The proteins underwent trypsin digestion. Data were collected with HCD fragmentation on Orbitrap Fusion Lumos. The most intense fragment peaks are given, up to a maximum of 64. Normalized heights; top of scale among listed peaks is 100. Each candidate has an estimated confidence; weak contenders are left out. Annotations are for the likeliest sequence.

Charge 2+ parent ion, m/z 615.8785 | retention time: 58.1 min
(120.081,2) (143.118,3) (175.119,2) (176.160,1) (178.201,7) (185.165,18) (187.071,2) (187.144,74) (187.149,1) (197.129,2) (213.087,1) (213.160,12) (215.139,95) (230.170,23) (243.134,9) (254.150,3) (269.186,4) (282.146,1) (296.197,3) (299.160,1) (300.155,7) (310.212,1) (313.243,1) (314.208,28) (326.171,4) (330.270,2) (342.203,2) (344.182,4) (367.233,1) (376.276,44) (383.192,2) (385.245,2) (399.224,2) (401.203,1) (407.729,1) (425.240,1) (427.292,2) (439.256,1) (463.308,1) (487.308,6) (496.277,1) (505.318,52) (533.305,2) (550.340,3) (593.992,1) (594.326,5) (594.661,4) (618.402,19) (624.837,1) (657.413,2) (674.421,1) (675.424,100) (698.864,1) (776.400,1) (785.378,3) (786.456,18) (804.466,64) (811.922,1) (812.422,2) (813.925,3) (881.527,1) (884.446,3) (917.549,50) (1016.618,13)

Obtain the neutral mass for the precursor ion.
1229.742 Da, the result of (m/z minus 1.00728) times 2.

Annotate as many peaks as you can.
376.276 y1 +K(+229.16), 505.318 y2 +E, 618.402 y3 +L, 675.424 y4 +G, 804.466 y5 +E, 917.549 y6 +L, 1016.618 y7 +V, 215.139 b2 +TL, 314.208 b3 +V, 427.292 b4 +L, 487.308 y2-H2O, 657.413 y4-H2O, 786.456 y5-H2O, 197.129 b2-H2O, 296.197 b3-H2O, 187.144 a2, 185.165 int. LV-CO, 187.071 int. EG, 213.160 int. LV, 243.134 int. LE, 282.146 int. LEG-H2O, 300.155 int. LEG, 342.203 int. VLE, 399.224 int. VLEG, 230.170 whole tag

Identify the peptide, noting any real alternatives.
TLVLEGLEK(+229.16) [confident, 99%]

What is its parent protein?
von Willebrand factor A domain-containing protein 8 (Vwa8, Q8CC88), residues 171 to 179.

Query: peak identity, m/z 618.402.
The peak at m/z 618.402 is y3: the last 3 residues (LEK), charge 1+.